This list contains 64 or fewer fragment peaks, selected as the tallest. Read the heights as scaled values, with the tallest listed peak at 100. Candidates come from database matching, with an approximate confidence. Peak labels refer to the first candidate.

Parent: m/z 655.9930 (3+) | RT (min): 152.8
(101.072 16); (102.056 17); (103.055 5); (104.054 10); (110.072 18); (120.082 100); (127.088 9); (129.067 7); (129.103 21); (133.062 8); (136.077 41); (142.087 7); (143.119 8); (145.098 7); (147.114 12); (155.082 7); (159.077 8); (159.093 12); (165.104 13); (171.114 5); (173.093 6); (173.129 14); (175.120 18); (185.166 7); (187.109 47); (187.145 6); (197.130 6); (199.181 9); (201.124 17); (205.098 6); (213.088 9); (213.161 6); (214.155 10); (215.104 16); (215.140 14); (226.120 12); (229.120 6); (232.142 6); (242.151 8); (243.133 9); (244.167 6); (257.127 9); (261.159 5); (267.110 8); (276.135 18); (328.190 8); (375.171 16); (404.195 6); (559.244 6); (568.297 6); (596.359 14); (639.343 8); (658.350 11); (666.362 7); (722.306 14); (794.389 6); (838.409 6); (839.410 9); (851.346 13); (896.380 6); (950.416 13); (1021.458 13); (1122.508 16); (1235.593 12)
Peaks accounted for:
175.120 → y1
559.244 → y4
722.306 → y5
851.346 → y6
950.416 → y7
1021.458 → y8
1122.508 → y9
1235.593 → y10
215.104 → b2
794.389 → y13-17^2+
187.109 → a2
143.119 → int(AV-28)
145.098 → int(TA-28)
155.082 → int(TA-18)
171.114 → int(AV)
173.093 → int(TA)
187.145 → int(LT-28)
197.130 → int(LT-18)
201.124 → int(VE-28)
214.155 → int(QI-28)
215.140 → int(LT)
229.120 → int(VE)
242.151 → int(QI)
257.127 → int(QQ)
276.135 → int(FQ)
404.195 → int(FQQ)
101.072 → immonium Q
102.056 → immonium E
110.072 → immonium H
120.082 → immonium F
136.077 → immonium Y
Match: DVFQQILTAVEYC(+57.02)HSR
Estimated confidence: near certain
Lower-ranked matches: nothing close
Modifications: carbamidomethylation on C13 | Calculated monoisotopic mass: 1964.9414 Da | Precursor error: +8.0 ppm | Backbone bonds with an ion: 9 of 15 | Protein: Serine/threonine protein kinase (KSP1, Q59WD8) | Protein positions: 166-181 | Protein's organism: Candida albicans | Order not fixed by the main ion series: D1-V2, F3-I6, C13-S15

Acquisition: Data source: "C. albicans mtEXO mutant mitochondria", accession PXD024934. In terms of species, the sample is from Candida albicans. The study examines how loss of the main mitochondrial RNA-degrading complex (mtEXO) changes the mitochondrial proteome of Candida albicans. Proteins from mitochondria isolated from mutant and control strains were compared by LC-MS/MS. The sample: material: isolated mitochondria; extract: FASP trypsin digest. Cleavage enzyme: trypsin. Mass spectrometer LTQ Orbitrap Elite, fragmentation HCD.